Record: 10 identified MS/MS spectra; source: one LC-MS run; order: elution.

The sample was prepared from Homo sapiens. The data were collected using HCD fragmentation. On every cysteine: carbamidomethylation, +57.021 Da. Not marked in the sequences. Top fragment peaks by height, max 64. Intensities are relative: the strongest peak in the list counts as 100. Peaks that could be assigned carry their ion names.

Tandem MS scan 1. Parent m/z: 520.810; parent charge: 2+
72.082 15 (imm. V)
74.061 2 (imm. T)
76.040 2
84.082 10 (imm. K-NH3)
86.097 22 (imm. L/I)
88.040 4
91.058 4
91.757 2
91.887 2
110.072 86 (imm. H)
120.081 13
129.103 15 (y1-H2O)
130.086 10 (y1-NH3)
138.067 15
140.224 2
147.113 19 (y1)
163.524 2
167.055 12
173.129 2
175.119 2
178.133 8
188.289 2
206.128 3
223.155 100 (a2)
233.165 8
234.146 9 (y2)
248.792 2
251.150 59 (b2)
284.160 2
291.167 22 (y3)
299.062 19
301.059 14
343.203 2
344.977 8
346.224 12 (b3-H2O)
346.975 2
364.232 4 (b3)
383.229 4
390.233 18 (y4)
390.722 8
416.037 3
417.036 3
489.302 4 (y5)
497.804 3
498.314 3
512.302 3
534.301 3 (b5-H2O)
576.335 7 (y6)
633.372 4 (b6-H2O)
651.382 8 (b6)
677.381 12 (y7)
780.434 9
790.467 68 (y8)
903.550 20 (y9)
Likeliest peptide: HILTSVVGSK
Confidence: 99%
Runners-up: none found

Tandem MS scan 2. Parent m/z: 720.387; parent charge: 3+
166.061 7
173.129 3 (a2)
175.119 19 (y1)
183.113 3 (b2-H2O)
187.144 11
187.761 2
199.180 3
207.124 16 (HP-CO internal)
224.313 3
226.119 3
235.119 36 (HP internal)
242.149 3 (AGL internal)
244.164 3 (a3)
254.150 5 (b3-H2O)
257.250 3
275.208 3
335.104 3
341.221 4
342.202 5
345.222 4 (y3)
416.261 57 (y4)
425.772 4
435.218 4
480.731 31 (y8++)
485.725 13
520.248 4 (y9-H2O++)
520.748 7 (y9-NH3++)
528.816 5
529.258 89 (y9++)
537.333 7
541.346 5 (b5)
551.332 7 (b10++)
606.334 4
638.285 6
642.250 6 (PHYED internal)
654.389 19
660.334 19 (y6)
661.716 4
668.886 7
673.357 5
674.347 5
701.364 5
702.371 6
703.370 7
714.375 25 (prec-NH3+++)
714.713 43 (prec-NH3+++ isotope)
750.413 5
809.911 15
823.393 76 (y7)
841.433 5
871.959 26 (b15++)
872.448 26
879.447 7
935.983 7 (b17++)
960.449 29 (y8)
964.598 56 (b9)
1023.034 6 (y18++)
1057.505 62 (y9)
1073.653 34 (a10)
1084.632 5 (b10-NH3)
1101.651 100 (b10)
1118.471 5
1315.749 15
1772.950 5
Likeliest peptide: LSALRPIVNHPHYEDAGLR selected as M+1
Confidence: 90%
Runners-up: none found

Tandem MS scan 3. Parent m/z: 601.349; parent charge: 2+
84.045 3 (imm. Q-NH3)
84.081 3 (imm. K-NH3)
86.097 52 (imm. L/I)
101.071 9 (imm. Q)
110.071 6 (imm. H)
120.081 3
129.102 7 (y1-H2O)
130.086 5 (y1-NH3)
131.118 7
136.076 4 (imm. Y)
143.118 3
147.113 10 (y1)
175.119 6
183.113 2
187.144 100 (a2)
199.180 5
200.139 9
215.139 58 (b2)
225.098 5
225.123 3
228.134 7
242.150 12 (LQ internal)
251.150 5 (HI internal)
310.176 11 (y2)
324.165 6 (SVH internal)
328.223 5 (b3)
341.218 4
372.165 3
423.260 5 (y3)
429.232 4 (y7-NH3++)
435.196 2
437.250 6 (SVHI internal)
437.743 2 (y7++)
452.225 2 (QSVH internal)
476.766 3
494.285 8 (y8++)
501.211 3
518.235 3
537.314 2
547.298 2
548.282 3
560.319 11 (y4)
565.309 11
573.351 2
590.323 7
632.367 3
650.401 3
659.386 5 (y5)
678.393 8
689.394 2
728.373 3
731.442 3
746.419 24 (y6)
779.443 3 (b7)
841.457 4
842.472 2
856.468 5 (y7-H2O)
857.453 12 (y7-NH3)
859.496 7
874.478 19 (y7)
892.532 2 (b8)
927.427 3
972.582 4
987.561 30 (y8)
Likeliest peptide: TLLQSVHIYK
Confidence: 99%
Runners-up: none found
Likely interfering peptide: NLLQVDLTKR, charge 2, m/z 600.36; its peaks: 175.12: y1 | 228.13: b2 | 341.22: b3 | 731.44: y6 | 859.50: y7 | 972.58: y8

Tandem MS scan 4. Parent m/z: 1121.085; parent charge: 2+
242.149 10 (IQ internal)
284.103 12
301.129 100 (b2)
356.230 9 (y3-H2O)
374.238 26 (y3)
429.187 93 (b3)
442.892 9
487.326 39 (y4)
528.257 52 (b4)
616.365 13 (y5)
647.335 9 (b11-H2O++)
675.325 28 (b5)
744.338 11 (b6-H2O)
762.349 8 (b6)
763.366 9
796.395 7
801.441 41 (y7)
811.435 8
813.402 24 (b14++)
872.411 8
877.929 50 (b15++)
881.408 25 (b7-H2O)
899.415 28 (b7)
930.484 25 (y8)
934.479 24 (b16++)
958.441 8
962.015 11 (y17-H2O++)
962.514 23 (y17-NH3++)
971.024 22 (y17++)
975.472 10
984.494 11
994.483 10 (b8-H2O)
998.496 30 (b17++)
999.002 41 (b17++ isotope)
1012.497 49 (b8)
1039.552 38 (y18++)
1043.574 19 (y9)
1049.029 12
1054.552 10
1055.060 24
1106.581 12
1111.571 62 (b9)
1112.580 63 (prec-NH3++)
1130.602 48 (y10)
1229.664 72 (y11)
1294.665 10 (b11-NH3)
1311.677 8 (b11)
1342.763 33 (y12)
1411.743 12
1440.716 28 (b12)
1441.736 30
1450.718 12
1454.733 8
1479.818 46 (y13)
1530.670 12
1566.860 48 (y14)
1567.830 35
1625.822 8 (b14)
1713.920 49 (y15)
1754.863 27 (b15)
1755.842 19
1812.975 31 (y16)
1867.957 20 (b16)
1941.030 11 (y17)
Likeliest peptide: YHQVFSHIVSLEGQEIQVK
Confidence: 99%
Runners-up: none found

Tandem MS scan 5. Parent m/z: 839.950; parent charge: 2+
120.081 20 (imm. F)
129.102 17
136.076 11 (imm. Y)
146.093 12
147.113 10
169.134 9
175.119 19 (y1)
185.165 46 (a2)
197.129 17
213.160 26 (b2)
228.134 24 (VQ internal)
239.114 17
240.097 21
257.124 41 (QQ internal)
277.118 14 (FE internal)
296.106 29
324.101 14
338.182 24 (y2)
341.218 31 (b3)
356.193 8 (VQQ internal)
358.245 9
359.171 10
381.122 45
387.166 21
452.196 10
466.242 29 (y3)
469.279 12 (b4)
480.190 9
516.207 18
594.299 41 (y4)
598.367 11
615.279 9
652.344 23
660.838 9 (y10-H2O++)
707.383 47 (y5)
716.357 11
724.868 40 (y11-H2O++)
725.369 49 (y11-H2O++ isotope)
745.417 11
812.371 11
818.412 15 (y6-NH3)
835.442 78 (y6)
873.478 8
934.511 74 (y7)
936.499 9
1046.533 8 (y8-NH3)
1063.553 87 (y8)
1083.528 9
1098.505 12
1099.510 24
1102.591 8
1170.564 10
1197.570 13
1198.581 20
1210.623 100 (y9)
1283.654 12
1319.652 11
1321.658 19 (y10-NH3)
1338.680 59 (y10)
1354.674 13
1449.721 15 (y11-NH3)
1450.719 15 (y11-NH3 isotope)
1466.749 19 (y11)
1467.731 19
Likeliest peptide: LVQQFEVQLQQYR
Confidence: 99%
Runners-up: none found
Likely interfering peptide: CYGVVSAQCPFGGFK, charge 2, m/z 838.88; its peaks: 147.11: y1 | 324.10: b2 | 381.12: b3 | 480.19: b4 | 652.34: y6 | 812.37: y7 | 1098.51: y10 | 1197.57: y11

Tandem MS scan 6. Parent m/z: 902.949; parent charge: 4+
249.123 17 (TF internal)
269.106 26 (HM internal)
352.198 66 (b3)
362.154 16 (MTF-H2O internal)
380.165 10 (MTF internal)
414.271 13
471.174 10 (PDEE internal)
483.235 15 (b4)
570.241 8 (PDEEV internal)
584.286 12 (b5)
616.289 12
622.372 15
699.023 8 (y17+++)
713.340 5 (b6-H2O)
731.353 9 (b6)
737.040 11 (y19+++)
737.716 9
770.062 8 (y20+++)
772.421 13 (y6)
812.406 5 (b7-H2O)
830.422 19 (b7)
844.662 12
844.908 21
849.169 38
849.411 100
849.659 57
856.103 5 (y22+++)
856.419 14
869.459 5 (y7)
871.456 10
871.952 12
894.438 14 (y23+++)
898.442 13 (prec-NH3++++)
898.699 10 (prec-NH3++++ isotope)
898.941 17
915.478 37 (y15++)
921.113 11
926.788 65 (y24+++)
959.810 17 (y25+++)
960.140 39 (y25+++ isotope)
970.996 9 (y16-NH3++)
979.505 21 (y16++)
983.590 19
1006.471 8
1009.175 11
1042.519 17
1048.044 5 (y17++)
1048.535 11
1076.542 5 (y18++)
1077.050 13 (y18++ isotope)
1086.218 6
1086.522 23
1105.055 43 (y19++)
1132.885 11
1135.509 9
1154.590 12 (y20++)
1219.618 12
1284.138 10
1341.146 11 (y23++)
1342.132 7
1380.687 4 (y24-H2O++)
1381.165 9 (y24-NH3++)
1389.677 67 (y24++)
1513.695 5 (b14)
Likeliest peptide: TIHMTFVPDEEVGGHQGMELFVQRPEFHALR selected as M+1
Confidence: 90%
Runners-up: none found

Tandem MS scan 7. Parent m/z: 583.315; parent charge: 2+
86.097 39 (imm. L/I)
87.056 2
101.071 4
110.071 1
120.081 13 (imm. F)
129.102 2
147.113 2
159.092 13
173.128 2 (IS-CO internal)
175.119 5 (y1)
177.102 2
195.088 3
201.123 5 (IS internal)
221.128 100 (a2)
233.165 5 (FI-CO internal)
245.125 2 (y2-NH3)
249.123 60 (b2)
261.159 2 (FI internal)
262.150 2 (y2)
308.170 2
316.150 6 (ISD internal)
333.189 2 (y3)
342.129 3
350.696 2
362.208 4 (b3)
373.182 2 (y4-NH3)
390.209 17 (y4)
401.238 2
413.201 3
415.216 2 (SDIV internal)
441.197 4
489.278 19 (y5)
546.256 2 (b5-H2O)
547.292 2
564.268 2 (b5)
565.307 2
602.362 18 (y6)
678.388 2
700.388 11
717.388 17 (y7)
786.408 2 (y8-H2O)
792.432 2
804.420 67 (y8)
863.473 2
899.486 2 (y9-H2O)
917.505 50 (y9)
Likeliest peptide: TFISDIVGASR
Confidence: 99%
Runners-up: none found
Likely interfering peptide: GHIASVLNAWPEDVIK, charge 3, m/z 583.65; its peaks: 147.11: y1 | 195.09: b2 | 308.17: b3 | 565.31: b6 | 678.39: b7 | 700.39: y6 | 792.43: b8 | 863.47: b9

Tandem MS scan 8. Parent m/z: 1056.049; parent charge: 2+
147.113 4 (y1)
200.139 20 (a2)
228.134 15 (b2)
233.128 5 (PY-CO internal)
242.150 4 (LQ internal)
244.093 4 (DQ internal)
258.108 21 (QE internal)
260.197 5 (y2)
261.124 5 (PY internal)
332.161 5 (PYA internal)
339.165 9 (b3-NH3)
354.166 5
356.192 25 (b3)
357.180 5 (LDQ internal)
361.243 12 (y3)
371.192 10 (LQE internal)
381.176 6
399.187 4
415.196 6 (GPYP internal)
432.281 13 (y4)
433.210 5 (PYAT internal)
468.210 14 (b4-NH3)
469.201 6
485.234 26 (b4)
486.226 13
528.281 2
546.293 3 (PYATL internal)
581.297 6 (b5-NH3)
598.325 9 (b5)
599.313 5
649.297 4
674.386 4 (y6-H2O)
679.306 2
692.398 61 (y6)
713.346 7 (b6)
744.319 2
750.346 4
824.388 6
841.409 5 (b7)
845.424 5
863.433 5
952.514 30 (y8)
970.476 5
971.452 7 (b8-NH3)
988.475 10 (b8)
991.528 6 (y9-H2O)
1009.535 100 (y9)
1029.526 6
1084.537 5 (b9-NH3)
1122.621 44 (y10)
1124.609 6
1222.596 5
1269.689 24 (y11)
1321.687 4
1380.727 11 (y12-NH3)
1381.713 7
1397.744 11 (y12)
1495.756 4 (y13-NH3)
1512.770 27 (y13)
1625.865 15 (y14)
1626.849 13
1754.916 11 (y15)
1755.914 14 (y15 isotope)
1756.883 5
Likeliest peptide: NLQELDQFLGPYPYATLK selected as M+1
Confidence: 90%
Runners-up: none found

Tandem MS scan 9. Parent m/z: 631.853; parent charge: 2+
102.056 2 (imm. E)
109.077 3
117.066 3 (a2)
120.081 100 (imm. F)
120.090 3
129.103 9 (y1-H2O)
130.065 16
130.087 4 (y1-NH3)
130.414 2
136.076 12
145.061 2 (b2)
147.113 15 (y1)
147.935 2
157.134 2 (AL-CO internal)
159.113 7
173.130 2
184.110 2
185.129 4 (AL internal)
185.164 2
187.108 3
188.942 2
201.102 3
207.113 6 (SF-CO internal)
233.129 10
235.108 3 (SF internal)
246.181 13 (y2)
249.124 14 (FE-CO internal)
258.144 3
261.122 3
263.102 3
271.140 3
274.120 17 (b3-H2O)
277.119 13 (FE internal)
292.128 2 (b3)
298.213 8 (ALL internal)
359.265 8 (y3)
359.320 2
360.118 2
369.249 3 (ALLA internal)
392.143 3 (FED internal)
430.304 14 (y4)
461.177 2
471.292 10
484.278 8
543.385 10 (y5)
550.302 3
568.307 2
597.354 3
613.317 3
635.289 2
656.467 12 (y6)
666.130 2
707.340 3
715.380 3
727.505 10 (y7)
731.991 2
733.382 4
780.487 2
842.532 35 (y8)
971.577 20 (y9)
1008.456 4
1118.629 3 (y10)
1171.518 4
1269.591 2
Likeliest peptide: GSFEDALLAIVK
Confidence: 99%
Runners-up: none found

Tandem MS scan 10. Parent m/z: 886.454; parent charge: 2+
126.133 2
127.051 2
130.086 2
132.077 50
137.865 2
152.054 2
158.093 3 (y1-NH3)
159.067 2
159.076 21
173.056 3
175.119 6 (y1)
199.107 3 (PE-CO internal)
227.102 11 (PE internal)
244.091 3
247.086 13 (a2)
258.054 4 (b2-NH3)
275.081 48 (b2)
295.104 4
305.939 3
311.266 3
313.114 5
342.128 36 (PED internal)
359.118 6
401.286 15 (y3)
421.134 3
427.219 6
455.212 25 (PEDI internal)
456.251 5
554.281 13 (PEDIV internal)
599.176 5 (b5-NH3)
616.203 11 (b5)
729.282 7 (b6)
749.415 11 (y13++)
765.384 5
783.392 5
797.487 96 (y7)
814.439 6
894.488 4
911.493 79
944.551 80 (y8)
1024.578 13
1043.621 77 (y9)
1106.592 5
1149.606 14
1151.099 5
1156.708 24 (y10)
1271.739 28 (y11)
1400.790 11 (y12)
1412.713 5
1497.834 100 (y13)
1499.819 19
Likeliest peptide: NCPEDIVFPALDILR
Confidence: 99%
Runners-up: none found